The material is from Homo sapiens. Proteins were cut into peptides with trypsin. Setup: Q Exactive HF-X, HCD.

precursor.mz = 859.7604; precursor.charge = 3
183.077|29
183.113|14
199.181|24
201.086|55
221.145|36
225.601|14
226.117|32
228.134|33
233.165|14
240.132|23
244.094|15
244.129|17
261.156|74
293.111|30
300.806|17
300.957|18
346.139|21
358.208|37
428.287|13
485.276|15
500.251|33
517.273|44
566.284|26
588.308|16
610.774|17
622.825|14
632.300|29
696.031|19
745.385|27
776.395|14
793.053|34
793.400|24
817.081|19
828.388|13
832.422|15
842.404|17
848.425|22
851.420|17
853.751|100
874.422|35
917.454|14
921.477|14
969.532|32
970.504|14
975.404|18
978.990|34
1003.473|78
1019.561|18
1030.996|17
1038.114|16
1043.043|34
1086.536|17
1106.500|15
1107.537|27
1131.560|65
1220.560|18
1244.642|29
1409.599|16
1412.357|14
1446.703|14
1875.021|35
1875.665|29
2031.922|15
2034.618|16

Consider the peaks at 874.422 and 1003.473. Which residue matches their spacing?
Spacing 129.051 -> glutamate (E), residue mass 129.043.

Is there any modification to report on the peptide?
No modification to report.

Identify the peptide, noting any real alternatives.
1. EAYEKDEQINLLKEELDQQNK (0.99)

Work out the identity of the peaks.
  183.077 b2-H2O
  201.086 b2
  228.134 internal-IN
  244.094 internal-DQ
  244.129 y2-NH3
  261.156 y2
  293.111 internal-YE
  346.139 b3-H2O
  500.251 y4-NH3
  517.273 y4
  566.284 y9^2+
  610.774 b10^2+
  622.825 y10^2+
  632.300 y5
  745.385 y6
  853.751 prec-H2O^3+
  874.422 y7
  921.477 y15^2+
  975.404 b8-H2O
  978.990 y16^2+
  1003.473 y8
  1030.996 b17^2+
  1043.043 y17^2+
  1086.536 b18-NH3^2+
  1106.500 b9
  1131.560 y9
  1220.560 b10
  1244.642 y10
  1446.703 b12

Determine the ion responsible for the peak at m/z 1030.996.
m/z 1030.996 is identified as b17^2+, representing the first 17 residues (EAYEKDEQINLLKEELD), charge 2+.

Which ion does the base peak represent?
What appears at m/z 853.751 is prec-H2O^3+, namely the whole peptide after loss of water.

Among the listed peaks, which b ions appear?
b2, b9, b10, b12 and b17.